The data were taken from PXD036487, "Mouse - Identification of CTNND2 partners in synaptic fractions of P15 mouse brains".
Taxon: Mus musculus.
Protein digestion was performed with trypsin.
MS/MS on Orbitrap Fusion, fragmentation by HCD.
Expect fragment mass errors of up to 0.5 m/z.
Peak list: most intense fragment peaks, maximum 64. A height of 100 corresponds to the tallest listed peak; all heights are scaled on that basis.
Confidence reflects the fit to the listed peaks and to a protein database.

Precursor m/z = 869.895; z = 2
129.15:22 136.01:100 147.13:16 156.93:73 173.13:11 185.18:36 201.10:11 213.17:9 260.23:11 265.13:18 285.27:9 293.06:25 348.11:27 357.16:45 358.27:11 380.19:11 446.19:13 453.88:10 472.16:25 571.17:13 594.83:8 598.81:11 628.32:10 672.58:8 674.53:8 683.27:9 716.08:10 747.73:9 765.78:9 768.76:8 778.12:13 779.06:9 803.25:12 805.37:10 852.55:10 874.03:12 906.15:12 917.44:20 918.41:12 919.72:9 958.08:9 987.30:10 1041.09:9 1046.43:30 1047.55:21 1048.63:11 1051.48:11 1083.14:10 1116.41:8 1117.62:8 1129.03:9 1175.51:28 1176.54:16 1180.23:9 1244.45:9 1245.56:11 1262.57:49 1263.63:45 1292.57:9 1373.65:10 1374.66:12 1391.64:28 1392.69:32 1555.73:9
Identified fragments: 147.13 [y1] | 260.23 [y2] | 357.16 [y3] | 472.16 [y4] | 803.25 [y7] | 917.44 [y8] | 1046.43 [y9] | 1175.51 [y10] | 1262.57 [y11] | 1391.64 [y12] | 778.12 [y13^2] | 185.18 [b2] | 348.11 [b3] | 129.15 [y1-H2O] | 683.27 [y6-NH3] | 1245.56 [y11-NH3] | 156.93 [a2] | 136.01 [imm. Y] | 358.27 [y3 isotope] | 1047.55 [y9 isotope] | 1176.54 [y10 isotope] | 1263.63 [y11 isotope]
Candidates:
* ALYESEENCEVDPIK (0.99)
Monoisotopic mass: 1737.7767 Da | Explained intensity: 59% | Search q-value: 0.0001 | Residues whose order the peaks leave open: A1-L2, C9-V11